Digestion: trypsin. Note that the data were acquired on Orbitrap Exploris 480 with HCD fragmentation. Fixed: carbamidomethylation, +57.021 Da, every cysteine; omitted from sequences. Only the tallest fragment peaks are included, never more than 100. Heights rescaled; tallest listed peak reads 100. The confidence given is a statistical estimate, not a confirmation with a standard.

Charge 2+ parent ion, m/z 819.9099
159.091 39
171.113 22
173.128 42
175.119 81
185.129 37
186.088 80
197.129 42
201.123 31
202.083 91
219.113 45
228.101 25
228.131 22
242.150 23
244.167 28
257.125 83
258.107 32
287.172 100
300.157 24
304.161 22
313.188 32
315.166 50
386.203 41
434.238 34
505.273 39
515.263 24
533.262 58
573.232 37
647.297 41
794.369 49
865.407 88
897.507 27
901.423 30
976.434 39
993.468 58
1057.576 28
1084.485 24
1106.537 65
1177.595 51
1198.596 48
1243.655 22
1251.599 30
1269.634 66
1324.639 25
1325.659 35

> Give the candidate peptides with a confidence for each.
SGGIFALQAFNEQEK (99%)

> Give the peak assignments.
y5 (647.297); y6 (794.369); y7 (865.407); y8 (993.468); y9 (1106.537); y10 (1177.595); y11 (1324.639); b3 (202.083); b4 (315.166); b6 (533.262); y3-H2O (386.203); y8-NH3 (976.434); b6-H2O (515.263); a4 (287.172); int(ALQ) (313.188)